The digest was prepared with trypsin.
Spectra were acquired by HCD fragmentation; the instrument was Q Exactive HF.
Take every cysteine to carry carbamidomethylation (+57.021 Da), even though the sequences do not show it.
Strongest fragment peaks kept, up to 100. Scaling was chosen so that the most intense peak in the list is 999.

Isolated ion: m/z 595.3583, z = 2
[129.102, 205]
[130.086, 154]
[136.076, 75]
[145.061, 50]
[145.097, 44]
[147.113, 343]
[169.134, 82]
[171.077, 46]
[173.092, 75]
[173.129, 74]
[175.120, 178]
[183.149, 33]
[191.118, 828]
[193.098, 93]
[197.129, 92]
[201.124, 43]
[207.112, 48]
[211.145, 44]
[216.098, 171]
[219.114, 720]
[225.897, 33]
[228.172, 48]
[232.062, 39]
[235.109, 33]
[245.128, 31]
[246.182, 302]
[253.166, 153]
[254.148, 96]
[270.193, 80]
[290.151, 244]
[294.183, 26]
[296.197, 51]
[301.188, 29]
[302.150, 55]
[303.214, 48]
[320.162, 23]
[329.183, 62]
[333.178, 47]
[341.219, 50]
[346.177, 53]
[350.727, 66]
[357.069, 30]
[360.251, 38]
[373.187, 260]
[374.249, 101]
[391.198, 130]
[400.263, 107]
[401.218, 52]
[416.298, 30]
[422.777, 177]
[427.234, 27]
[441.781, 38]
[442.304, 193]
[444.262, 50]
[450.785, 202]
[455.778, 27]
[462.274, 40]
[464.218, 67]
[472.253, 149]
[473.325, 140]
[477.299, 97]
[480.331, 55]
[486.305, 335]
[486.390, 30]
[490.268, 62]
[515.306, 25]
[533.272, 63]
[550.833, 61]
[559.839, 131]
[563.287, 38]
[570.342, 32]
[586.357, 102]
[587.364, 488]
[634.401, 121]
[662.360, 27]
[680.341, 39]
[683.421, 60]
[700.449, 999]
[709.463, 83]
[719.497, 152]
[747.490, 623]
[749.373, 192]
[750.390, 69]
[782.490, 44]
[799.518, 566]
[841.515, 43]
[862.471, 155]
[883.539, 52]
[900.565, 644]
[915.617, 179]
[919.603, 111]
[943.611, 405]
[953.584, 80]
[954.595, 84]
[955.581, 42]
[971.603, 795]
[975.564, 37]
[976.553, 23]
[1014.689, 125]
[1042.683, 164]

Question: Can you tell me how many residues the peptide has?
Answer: 11 amino acid residues.

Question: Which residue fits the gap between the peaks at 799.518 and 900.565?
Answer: Gap: 101.047 | Match: threonine (T) | Residue mass: 101.048

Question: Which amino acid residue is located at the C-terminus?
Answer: Arginine (R)

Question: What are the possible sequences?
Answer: {"AFATVINGLKR": "very strong, 99%"}

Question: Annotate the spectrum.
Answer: 145.10 int. AT-28, 173.09 int. AT, 173.13 int. TV-28, 175.12 y1, 191.12 a2, 201.12 int. TV, 219.11 b2, 290.15 b3, 294.18 y5^2, 302.15 int. FAT-18, 303.21 y2, 320.16 int. FAT, 350.73 y6^2, 373.19 b4-18, 391.20 b4, 400.26 y7^2, 416.30 y3, 441.78 y8-18^2, 450.79 y8^2, 462.27 a5, 472.25 b5-18, 473.33 y4, 477.30 y9-18^2, 486.31 y9^2, 490.27 b5, 550.83 y10-18^2, 559.84 y10^2, 570.34 y5-17, 586.36 parent-18^2, 587.36 y5, 683.42 y6-17, 700.45 y6, 782.49 y7-17, 799.52 y7, 883.54 y8-17, 900.57 y8, 953.58 y9-18, 954.60 y9-18 M+1, 971.60 y9